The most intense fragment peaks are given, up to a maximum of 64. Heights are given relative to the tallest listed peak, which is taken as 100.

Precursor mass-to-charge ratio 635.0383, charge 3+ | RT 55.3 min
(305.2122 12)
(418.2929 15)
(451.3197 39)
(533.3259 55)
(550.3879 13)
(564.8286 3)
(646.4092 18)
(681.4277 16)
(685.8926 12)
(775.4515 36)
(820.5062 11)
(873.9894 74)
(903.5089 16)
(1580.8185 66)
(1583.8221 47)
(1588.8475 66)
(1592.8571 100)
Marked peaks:
m/z 305.21: tag ion
m/z 451.32: y(1)
m/z 533.33: b(2)
m/z 550.39: y(2)
m/z 564.83: y(6)(2+)
m/z 646.41: b(3)
m/z 681.43: y(3)
m/z 685.89: y(8)(2+)
m/z 775.45: b(4)
m/z 820.51: y(4)-17
m/z 903.51: b(5)
Best hit: (tmtpro)-LDIEQYRMVK(tmtpro)
How sure: near certain
Formula: C73[13C]14H145N17[15N]4O23S; Precursor mass error: +1.9 ppm; Explained intensity: 39%; Taxon: Homo sapiens; Neutral mass: 1902.093 Da; Order not fixed by the main ion series: L1-D2, Y6-R7

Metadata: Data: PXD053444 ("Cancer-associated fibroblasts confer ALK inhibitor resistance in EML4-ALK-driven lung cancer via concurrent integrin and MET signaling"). The sample was sourced from Homo sapiens. Experimental condition: run type: fraction series; extract: whole proteome (no phospho-enrichment); tmt channels: vehicle (DMSO) or ALK inhibitor (AL1), monoculture or coculture with fibroblasts, 4 replicates each; fraction: 20. The digest was prepared with trypsin. The instrument used was Q Exactive.